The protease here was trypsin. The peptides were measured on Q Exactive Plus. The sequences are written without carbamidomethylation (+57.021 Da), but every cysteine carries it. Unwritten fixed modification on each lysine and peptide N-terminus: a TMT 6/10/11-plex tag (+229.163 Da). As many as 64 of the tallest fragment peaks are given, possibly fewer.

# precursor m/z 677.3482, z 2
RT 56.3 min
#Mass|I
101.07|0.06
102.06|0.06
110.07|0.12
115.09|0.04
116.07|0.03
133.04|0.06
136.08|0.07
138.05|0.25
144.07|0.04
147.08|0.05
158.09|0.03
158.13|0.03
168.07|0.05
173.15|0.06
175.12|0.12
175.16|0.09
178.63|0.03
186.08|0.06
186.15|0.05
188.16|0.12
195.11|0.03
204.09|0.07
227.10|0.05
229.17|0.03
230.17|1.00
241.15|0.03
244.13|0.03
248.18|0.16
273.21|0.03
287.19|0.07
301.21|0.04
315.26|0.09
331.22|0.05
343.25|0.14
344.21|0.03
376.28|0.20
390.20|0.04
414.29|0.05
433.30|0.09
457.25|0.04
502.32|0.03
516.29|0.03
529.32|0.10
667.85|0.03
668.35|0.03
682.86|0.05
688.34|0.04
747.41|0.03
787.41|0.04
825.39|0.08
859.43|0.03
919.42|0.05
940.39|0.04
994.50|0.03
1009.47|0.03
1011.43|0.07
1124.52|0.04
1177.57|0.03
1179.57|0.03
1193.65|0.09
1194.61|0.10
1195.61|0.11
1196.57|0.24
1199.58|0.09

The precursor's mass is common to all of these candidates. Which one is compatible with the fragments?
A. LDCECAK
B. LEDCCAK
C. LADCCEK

LADCCEK, choice C. Tally of matched b and y ions: 3 for A, 3 for B and 7 for C.

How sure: 0.95
What each peak is:
imm E	102.06
imm C(cam)	133.04
cleaved tag	230.17
a1	315.26
b1	343.25
y1	376.28
b2	414.29
b3	529.32
precursor-H2O++	668.35
y4	825.39
y5	940.39
y6	1011.43